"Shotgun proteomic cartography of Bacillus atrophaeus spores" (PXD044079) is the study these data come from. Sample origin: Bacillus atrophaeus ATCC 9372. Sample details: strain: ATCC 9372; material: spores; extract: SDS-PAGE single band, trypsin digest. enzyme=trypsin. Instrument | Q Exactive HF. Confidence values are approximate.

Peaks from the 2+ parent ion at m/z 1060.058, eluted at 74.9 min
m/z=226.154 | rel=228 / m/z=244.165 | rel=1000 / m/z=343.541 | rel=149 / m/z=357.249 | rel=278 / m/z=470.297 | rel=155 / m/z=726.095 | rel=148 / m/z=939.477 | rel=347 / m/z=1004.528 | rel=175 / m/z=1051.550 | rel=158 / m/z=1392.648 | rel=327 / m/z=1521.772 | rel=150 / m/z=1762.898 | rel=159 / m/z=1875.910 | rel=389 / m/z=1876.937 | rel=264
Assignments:
y2-18	226.154
y2	244.165
y3	357.249
b4	470.297
y16(2+)	939.477
y9	1004.528
p-17(2+)	1051.550
b15	1762.898
Match: LKDIEKMQENGTFEVLPK (90%)
Modifications: none | Monoisotopic mass: 2118.1031 Da | Intensity explained: 64% | Protein: Small ribosomal subunit protein uS2 (rpsB, A0ABM5LWD6) | Position in protein: 114-131 | Organism: Bacillus atrophaeus | Precursor neutral mass: 2118.101 Da | Order taken from the database: L1-K2, D3-I4, E5-E9, N10-V15, P17-K18